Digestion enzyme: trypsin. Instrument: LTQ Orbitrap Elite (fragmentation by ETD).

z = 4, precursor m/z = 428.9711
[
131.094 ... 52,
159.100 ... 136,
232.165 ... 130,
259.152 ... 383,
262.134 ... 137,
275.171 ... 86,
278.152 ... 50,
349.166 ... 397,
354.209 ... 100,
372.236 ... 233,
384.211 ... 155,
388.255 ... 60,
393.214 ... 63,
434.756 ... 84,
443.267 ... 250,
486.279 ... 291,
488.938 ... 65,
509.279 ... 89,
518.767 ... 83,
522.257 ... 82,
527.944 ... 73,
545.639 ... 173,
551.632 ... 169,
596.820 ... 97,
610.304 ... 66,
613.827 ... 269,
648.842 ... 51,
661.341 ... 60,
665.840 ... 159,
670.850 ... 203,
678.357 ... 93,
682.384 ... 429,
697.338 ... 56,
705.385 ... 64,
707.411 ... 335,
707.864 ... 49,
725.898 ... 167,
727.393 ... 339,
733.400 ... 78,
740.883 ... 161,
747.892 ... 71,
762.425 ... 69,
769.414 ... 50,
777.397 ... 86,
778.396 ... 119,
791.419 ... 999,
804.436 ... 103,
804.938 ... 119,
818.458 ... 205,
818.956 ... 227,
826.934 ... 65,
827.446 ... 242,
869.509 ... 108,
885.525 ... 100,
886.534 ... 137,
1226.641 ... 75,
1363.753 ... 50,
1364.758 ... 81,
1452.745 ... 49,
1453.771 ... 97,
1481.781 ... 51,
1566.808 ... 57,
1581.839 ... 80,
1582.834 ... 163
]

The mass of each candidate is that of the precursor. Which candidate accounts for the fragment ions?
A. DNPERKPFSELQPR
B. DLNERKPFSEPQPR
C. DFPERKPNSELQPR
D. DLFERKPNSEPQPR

D, i.e. DLFERKPNSEPQPR.

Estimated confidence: 0.99
Peak labels:
- 159.10: z1+
- 384.21: z3+
- 393.21: c3+
- 509.28: c8++
- 518.77: z9++
- 522.26: c4+
- 527.94: z13+++
- 596.82: z10++
- 610.30: z5+
- 661.34: z11++
- 665.84: c11++
- 678.36: c5+
- 697.34: z6+
- 778.40: c13++
- 791.42: z13++
- 1581.84: z13+
- 1582.83: z13+H+